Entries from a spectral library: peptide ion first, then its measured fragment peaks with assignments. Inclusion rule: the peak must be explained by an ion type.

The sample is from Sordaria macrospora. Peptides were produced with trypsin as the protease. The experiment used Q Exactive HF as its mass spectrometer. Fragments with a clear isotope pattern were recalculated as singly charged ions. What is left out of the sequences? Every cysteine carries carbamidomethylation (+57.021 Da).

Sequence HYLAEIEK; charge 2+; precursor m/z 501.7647
84.0451	91 <imm. E-H2O>
84.0816	249 <imm. K-NH3>
86.0972	1000 <imm. L/I>
102.0557	157 <imm. E>
110.0719	673 <imm. H>
129.1027	521 <y1-H2O>
130.0869	192 <y1-NH3>
136.0761	141 <imm. Y>
147.1133	322 <y1>
258.1446	129 <y2-H2O>
273.1352	215 <a2>
276.1564	89 <y2>
301.1273	197 <b2>
314.1729	72 <internal LAE>
396.2035	71 <b3-H2O>
614.2925	141 <b5>
702.4093	73 <y6>
Chance of being right: 0.99

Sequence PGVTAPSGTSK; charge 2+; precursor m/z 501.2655
70.0659	808 <imm. P>
72.0816	157 <imm. V>
74.0609	21 <imm. T>
84.0815	117 <imm. K-NH3>
127.0871	146 <a2>
129.1024	187 <y1-H2O>
130.0867	45 <y1-NH3>
147.1129	66 <y1>
155.0817	1000 <b2>
159.0767	19 <internal GT>
226.1548	183 <a3>
234.1451	82 <y2>
254.1501	386 <b3>
335.1933	44 <y3>
337.1877	118 <b4-H2O>
343.1624	27 <internal PSGT>
355.1977	64 <b4>
392.2132	50 <y4>
398.2404	46 <a5>
408.2246	70 <b5-H2O>
426.2350	70 <b5>
479.2422	23 <y5>
558.2883	87 <y6-H2O>
576.2994	778 <y6>
647.3361	294 <y7>
748.3834	521 <y8>
750.3750	21 <b9-H2O>
847.4543	104 <y9>
904.4728	325 <y10>
1001.5287	379 <prec>
Chance of being right: 0.99

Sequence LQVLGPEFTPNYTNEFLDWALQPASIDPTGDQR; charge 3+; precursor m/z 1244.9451
256.1292	14 <internal PAS>
258.1241	20 <internal WA>
302.1140	21 <internal DW>
303.1777	212 <y2>
341.2186	122 <b3>
373.1506	32 <internal DWA>
376.1875	17 <internal FLD>
454.3029	37 <b4>
475.2221	37 <y4>
484.2411	35 <internal PASID>
486.2369	23 <internal LDWA>
511.3252	29 <b5>
656.3031	18 <y6-NH3>
673.3274	554 <y6>
719.2980	45 <internal PNYTNE>
737.4270	17 <b7>
788.3541	158 <y7>
884.4933	59 <b8>
901.4380	40 <y8>
985.5374	136 <b9>
988.4688	100 <y9>
1059.5054	40 <y10>
1138.5479	37 <y11-H2O>
1156.5602	1000 <y11>
1266.6086	60 <y12-H2O>
1267.5942	97 <y12-NH3>
1284.6177	108 <y12>
1359.6908	16 <b12>
1397.7017	117 <y13>
1460.7426	16 <b13>
1468.7377	63 <y14>
1654.8213	21 <y15>
1685.8097	23 <b15-H2O>
1703.8296	83 <b15>
1769.8469	23 <y16>
2079.0088	39 <b18>
Chance of being right: 0.99